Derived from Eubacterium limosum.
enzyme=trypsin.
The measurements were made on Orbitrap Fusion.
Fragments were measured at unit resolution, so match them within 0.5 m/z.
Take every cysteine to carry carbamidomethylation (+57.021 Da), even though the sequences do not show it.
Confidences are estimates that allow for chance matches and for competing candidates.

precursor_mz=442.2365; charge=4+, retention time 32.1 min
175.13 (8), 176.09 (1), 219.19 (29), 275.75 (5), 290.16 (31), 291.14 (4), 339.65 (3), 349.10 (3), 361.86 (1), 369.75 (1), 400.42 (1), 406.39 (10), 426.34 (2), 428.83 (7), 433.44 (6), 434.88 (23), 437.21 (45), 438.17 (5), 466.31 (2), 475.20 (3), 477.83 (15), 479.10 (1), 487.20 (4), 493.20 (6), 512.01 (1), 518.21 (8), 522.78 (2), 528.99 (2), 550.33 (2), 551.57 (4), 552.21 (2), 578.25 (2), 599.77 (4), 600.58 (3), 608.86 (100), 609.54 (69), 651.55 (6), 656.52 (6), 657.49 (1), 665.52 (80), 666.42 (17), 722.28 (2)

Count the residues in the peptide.
It contains 15 residues.

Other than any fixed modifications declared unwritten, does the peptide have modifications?
No, there is none to report.

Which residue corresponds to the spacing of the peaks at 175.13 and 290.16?
Gap: 115.03 | Match: aspartate (D) | Residue mass: 115.03

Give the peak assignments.
y1 (175.13); y2 (290.16); y3 (437.21); y3(2+) (219.19); y13(3+) (518.21); b11(2+) (608.86); b11(3+) (406.39); b12(2+) or y5 (665.52); y3 13C (438.17)

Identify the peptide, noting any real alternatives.
LTTDHLHIIGDIFDR
Posterior probability: 99%
Lower-ranked matches: none in contention

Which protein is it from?
Fructose-1,6-bisphosphatase class 3 (fbp, A0AAC9W1U4), residues 197 to 211.

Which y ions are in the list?
y1, y2, y3 and y13.

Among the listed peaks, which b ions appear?
b11.

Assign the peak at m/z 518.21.
m/z 518.21 = y13(3+); the last 13 residues (TDHLHIIGDIFDR), charge 3+.